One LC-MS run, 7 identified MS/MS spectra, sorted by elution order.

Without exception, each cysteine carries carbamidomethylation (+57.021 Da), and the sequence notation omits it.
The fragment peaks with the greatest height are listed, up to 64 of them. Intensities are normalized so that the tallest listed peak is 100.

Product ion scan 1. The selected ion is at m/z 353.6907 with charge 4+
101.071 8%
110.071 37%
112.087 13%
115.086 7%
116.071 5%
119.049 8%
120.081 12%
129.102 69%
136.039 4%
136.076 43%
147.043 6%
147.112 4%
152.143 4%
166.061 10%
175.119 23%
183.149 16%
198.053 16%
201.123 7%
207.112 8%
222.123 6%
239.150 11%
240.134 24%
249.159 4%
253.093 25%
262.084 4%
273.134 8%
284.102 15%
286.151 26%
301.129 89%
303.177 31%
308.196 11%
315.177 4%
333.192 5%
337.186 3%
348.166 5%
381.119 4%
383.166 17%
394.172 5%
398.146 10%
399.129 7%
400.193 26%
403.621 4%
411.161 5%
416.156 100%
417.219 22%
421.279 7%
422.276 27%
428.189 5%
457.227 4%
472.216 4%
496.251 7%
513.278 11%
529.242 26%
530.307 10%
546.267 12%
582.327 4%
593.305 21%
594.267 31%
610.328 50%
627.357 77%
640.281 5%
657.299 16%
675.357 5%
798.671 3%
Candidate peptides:
1. YHDLQKPLNQR	0.99
Mods: none | Cleavages seen: 9 of 10
Annotation: 416.156 b3 | 301.129 b2 | 627.357 y5 | 610.328 y5-NH3 | 136.076 imm. Y | 110.071 imm. H | 303.177 y2 | 286.151 y2-NH3 | 529.242 b4 | 400.193 y3-NH3 | 253.093 HD internal | 175.119 y1 | 417.219 y3 | 657.299 b5 | 112.087 imm. R-NH3 | 513.278 y4-NH3 | 530.307 y4 | 398.146 b3-H2O | 101.071 imm. Q | 273.134 a2

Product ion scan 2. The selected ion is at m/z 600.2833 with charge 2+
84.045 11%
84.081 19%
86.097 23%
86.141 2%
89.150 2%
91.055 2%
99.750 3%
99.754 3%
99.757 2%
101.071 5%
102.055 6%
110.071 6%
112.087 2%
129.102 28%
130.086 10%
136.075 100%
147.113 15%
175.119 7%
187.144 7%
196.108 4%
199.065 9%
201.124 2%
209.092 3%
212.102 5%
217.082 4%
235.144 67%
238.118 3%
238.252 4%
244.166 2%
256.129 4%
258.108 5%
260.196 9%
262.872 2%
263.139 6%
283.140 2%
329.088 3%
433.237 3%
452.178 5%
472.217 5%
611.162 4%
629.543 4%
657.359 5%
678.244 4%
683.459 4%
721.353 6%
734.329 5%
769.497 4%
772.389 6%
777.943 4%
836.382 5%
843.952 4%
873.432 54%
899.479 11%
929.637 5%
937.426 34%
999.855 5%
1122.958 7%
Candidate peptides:
1. YVTDM(+15.99)AQDIK	0.99
Mods: oxidation on M5 | Cleavages seen: 5 of 9
Annotation: 136.075 imm. Y | 235.144 a2 | 873.432 y8-CH4SO | 937.426 y8 | 129.102 y1-H2O | 86.097 imm. L/I | 84.081 imm. K-NH3 | 147.113 y1 | 84.045 imm. Q-NH3 | 130.086 y1-NH3 | 260.196 y2 | 721.353 y6 | 263.139 b2 | 657.359 y6-CH4SO | 101.071 imm. Q | 836.382 y7 | 217.082 TD internal | 201.124 VT internal

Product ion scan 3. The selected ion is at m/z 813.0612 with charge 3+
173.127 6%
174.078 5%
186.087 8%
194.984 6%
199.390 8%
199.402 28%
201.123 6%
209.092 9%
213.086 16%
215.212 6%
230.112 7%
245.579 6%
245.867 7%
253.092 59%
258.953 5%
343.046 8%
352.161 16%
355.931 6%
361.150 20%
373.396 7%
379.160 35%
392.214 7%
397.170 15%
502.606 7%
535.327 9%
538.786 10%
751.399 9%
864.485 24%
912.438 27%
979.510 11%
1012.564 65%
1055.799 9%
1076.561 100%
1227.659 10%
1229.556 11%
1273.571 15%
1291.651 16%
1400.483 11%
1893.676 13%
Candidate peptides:
1. QPTSLSSTQSETNPDLSELM(+15.99)KK	0.90
Mods: oxidation on M20 | Cleavages seen: 7 of 21
Annotation: 1076.561 y9 | 1012.564 y9-CH4SO | 912.438 y16(2+) | 864.485 y7 | 1291.651 y11 | 397.170 b4-NH3 | 1229.556 b12-H2O | 979.510 y8 | 538.786 y9(2+) | 1227.659 y11-CH4SO | 751.399 y6 | 209.092 b2-NH3 | 535.327 y4

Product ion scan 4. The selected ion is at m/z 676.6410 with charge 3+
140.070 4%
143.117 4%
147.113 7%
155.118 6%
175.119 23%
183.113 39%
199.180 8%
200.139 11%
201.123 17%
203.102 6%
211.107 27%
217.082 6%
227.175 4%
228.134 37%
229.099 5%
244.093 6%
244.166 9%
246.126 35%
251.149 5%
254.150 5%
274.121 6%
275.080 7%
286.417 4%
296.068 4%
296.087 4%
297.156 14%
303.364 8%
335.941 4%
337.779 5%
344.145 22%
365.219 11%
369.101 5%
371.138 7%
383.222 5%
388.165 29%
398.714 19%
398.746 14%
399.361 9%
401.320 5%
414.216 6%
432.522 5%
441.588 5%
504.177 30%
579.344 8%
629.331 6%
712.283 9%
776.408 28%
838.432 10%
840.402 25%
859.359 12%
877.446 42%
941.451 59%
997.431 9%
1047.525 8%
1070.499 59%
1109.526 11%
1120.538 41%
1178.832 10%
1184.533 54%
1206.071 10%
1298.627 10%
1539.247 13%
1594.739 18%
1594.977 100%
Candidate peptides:
1. LNCIDDINETFNEM(+15.99)KR	0.90
Mods: oxidation on M14 | Cleavages seen: 7 of 15
Annotation: 1070.499 y8 | 941.451 y7 | 1184.533 y9 | 877.446 y7-CH4SO | 1120.538 y9-CH4SO | 228.134 b2 | 504.177 CIDD internal | 388.165 b3 | 776.408 y6-CH4SO | 211.107 b2-NH3 | 840.402 y6 | 175.119 y1 | 344.145 IDD internal | 200.139 a2 | 371.138 b3-NH3 | 629.331 y5-CH4SO

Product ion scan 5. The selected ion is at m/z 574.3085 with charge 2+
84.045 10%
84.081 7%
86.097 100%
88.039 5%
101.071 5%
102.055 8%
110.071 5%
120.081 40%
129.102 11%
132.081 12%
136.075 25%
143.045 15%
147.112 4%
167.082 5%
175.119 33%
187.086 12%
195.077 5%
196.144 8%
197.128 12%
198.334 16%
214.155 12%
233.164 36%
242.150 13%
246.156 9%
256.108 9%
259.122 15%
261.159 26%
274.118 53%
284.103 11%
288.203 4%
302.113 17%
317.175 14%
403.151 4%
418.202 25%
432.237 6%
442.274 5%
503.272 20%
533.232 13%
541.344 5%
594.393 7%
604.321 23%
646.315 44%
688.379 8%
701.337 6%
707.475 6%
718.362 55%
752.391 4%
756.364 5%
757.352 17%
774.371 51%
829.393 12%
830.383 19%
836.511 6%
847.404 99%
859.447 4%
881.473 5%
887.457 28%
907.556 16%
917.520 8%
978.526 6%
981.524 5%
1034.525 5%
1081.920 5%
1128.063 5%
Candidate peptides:
1. LFIQIDQDR	0.99
Mods: none | Cleavages seen: 7 of 8
Annotation: 86.097 imm. L/I | 774.371 y6 | 646.315 y5 | 120.081 imm. F | 233.164 a2 | 175.119 y1 | 887.457 y7 | 261.159 b2 | 418.202 y3 | 757.352 y6-NH3 | 533.232 y4 | 84.045 imm. Q-NH3 | 101.071 imm. Q | 756.364 y6-H2O | 1034.525 y8 | 88.039 imm. D
Looks chimeric with: DWENTAWAR (2+, m/z 574.76): 246.156 y2 | 302.113 b2 | 432.237 y3 | 503.272 y4 | 604.321 y5 | 718.362 y6 | 847.404 y7

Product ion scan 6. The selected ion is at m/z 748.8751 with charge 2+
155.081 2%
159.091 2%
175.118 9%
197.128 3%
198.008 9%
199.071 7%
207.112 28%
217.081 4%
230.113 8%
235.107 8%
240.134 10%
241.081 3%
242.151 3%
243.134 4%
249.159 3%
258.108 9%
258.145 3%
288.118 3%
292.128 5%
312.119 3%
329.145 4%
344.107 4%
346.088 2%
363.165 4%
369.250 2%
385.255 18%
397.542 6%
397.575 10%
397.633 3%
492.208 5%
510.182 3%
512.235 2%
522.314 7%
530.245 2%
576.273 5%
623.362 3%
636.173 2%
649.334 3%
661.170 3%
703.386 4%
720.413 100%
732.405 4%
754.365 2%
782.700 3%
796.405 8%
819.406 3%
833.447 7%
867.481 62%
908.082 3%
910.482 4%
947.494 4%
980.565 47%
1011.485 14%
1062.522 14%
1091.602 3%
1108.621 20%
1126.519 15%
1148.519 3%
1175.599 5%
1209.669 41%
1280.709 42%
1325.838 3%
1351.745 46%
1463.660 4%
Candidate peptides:
1. ASVIDNTFVDM(+15.99)LR	0.90
Mods: oxidation on M11 | Cleavages seen: 8 of 12
Annotation: 1126.519 y9 | 1062.522 b10 | 1011.485 y8 | 240.134 b3-H2O | 175.118 y1 | 796.405 y6 | 833.447 y7-CH4SO | 1175.599 y10-CH4SO | 947.494 b9 | 732.405 y6-CH4SO | 649.334 y5 | 258.145 b3
Looks chimeric with: AYQEASEIAATQLFPTHPIR (3+, m/z 748.39): 235.107 b2 | 363.165 b3 | 385.255 y3 | 492.208 b4 | 522.314 y4 | 623.362 y5 | 720.413 y6 | 867.481 y7 | 980.565 y8 | 1108.621 y9 | 1209.669 y10 | 1280.709 y11 | 1351.745 y12

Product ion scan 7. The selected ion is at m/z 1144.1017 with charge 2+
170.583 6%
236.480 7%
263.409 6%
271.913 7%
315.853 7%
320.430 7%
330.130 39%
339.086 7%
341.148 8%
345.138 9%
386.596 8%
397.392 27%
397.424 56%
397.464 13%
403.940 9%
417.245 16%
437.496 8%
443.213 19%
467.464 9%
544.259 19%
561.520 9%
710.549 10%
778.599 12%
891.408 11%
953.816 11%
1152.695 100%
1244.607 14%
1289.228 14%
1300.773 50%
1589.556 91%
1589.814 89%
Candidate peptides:
1. (+42.01)-TADLTDESLFPIAILIDELR	0.90
Mods: acetylation on the N-terminus | Cleavages seen: 5 of 19
Annotation: 1152.695 y10 | 330.130 b3 | 443.213 b4 | 544.259 b5 | 417.245 y3

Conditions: The origin of the sample is Schistosoma mansoni. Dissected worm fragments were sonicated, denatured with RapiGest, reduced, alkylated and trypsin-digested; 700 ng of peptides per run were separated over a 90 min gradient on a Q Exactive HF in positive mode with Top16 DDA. The peptides come from proteins digested with trypsin. The peptides were measured on Q Exactive HF.